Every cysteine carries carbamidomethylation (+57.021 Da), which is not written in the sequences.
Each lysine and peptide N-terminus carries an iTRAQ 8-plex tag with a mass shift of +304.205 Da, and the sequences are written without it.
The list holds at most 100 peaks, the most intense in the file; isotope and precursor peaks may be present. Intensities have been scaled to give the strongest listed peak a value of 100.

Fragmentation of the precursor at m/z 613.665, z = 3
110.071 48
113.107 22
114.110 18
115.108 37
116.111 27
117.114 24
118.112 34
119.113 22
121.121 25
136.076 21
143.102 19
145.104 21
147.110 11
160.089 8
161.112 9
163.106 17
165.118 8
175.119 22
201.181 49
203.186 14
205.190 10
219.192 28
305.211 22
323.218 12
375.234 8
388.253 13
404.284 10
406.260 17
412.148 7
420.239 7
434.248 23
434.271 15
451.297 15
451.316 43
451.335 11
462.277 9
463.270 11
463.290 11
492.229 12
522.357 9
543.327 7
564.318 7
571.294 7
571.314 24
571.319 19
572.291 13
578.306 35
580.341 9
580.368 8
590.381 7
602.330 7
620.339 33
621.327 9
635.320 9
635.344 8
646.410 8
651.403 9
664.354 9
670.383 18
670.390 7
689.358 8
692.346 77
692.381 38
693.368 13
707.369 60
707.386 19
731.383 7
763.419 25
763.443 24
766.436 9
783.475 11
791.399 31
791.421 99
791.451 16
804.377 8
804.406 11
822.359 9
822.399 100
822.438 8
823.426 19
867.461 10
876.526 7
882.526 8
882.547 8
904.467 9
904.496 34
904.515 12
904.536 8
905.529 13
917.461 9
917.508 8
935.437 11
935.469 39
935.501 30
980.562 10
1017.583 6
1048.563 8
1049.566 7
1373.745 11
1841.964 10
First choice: TGN[Deamidated]GGVIIDSGTSVTR (98%)
Mods: deamidation on N3
Elemental formula: C69[13C]7H131N22[15N]O29
Monoisotopic mass: 1837.9688 Da
Intensity explained: 47%
Backbone bonds with an ion: 12 of 15
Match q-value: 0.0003
Neutral mass: 1837.973 Da
Order not shown by the fragments: G11-S13, V14-T15
Ion assignments: 822.399 [y8] | 791.421 [b6] | 692.346 [b5] | 707.369 [y7] | 935.469 [y9] | 115.108 [reporter] | 578.306 [b3] | 118.112 [reporter] | 904.496 [b7] | 620.339 [y6] | 116.111 [reporter] | 763.419 [a6] | 121.121 [reporter] | 117.114 [reporter] | 175.119 [y1] | 113.107 [reporter] | 119.113 [reporter] | 305.211 [intact tag] | 114.110 [reporter] | 406.260 [b1] | 463.290 [b2] | 635.320 [b4] | 917.461 [y9-H2O] | 664.354 [a5] | 1048.563 [y10] | 689.358 [y7-H2O] | 804.377 [y8-H2O] | 375.234 [y3] | 602.330 [y6-H2O] | 1049.566 [y10 13C] | 1017.583 [b8]

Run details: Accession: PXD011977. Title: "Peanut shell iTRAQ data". Taxonomy: Arachis hypogaea. Experimental condition: run type: fraction series; material: shell; extract: high-pH reversed-phase peptide fraction; itraq channels: mixed treatment conditions. Proteolysis: trypsin. Analysis was carried out on TripleTOF 5600.